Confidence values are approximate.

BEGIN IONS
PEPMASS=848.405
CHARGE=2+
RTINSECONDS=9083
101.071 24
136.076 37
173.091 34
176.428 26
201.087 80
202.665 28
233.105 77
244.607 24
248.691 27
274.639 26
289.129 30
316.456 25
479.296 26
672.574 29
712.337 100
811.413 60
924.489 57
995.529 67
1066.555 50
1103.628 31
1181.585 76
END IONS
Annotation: 712.337: y5, 201.087: b2, 1181.585: y10, 995.529: y8, 811.413: y6, 924.489: y7, 1066.555: y9, 173.091: a2
Peptide: AEANEDAALVFFNER (firm, 99%)
Formula: C74H110N20O26 | Cleavages seen: 7 of 14 | Source protein: CSC1-like protein ERD4 (LOC112289665, A9S3X9) | Organism: Physcomitrium patens | Observed mass: 1694.795 Da | Stretches of unproven order: A1-E2, A3-E5, F11-R15

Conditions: The sample material stems from Physcomitrium patens. The sample: material: protonema; treatment: low light; mixed genotypes: wild type background (plastid roGFP2 sensor line) and gr1 knockout. Digestion enzyme: trypsin. MS2 spectra: HCD, acquired on Q Exactive.